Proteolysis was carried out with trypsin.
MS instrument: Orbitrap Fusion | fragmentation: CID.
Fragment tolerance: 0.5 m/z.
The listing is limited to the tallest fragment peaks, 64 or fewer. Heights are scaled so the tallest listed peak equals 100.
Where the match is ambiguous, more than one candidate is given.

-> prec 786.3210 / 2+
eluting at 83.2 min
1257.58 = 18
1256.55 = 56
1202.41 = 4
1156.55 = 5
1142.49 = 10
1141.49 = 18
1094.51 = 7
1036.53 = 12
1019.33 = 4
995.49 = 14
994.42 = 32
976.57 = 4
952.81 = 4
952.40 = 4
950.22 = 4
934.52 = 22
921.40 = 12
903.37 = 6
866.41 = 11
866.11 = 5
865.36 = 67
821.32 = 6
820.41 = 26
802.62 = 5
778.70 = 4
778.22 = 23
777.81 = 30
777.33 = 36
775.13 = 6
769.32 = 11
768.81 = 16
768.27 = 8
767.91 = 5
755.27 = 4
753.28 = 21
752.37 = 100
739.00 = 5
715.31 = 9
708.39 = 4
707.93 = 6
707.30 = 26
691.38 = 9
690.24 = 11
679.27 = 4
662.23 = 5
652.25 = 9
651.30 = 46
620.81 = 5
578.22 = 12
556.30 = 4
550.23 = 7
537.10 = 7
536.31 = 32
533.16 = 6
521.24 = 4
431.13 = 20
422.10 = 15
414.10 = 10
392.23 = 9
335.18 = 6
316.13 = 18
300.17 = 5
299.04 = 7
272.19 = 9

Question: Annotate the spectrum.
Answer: 335.18: y2 +C[Carbamidomethyl]R, 422.10: y3 +S, 536.31: y4 +N, 651.30: y5 +D, 752.37: y6 +T, 865.36: y7 +L, 994.42: y8 +E, 1141.49: y9 +F, 1256.55: y10 +D, 316.13: b2 +WE, 431.13: b3 +D, 578.22: b4 +F, 707.30: b5 +E, 820.41: b6 +L, 921.40: b7 +T, 1036.53: b8 +D, 976.57: y8-18, 414.10: b3-17, 690.24: b5-17, 903.37: b7-18, 550.23: a4, 679.27: a5, 777.33: precursor-18(2+), 652.25: y5+i, 753.28: y6+i, 821.32: b6+i, 995.49: y8+i, 1142.49: y9+i, 1257.58: y10+i

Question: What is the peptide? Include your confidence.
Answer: WEDFELTDNSC[Carbamidomethyl]R (99%)

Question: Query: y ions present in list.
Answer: y2, y3, y4, y5, y6, y7, y8, y9 and y10.

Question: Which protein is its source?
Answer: VDE lipocalin domain-containing protein (AB1Y20_002435, A0AB34J932), residues 280 to 291.

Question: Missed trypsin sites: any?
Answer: No site was missed.

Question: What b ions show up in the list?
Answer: b2, b3, b4, b5, b6, b7 and b8.